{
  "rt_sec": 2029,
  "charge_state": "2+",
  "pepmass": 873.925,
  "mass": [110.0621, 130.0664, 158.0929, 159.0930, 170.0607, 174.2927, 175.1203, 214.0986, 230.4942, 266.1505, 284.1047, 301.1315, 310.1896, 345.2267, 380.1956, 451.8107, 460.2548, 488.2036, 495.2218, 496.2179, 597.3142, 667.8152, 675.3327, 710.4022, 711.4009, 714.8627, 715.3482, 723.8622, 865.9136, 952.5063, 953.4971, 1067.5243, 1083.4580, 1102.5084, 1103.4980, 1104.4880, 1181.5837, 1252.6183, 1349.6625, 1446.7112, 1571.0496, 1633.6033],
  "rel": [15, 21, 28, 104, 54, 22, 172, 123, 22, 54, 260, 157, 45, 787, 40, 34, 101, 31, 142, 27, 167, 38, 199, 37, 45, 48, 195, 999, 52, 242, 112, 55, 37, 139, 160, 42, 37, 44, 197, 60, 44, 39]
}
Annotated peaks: y1-NH3 158.0929, imm. W 159.0930, y1 175.1203, PPA internal 266.1505, b2-NH3 284.1047, b2 301.1315, y3 345.2267, NPPA internal 380.1956, y4 460.2548, PPAND internal 495.2218, y5 597.3142, y12^2+ 675.3327, y6 710.4022, y13-H2O^2+ 714.8627, y13-NH3^2+ 715.3482, y13^2+ 723.8622, y8 952.5063, y9 1067.5243, y10 1181.5837, y11 1252.6183, y12 1349.6625, y13 1446.7112
Putative IDs:
1) WNPPANDNQLHDGLR - near certain, 99%
PTMs: none
Molecular formula: C75H111N25O24
Calculated monoisotopic mass: 1745.8234 Da
Explained intensity: 79%
Cleavages seen: 11 of 14
Taxon: Homo sapiens
Observed mass: 1745.835 Da

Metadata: The sample was prepared from Homo sapiens. Fragmentation was done with HCD.